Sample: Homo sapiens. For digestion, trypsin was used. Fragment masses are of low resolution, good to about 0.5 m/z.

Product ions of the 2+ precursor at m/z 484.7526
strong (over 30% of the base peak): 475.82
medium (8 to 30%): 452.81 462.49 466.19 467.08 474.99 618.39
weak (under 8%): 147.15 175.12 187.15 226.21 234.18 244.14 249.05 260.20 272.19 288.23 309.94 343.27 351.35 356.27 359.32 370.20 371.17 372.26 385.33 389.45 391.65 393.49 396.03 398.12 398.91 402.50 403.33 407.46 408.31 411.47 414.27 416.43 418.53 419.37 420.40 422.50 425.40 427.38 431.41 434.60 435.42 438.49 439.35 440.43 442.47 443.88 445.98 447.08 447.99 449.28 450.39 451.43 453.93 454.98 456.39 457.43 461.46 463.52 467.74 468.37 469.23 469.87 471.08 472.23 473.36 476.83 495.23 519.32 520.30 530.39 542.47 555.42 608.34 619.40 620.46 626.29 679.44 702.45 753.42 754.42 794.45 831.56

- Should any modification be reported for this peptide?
  Yes, this peptide has oxidation on M3.

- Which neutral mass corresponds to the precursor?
  M = (m/z − 1.00728) × 2 = 967.491 Da.

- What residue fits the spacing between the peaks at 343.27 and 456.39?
  The residue mass of leucine or isoleucine (L/I) is 113.08, which matches the gap of 113.12.

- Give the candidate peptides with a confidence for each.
  EHM[+15.9949]VLAPR [0.99]

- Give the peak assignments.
  y2 (272.19) | y3 (343.27) | b3-H2O (396.03) | y4-NH3 (439.35) | y4 (456.39) | p-H2O++ (475.82) | b4-H2O (495.23) | y5 (555.42) | b5-H2O (608.34) | b6-H2O (679.44) | y6 (702.45) | b7 (794.45)

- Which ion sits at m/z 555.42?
  For m/z 555.42, the assignment is y5: the last 5 residues (VLAPR), charge 1+.

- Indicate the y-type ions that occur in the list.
  y2, y3, y4, y5 and y6.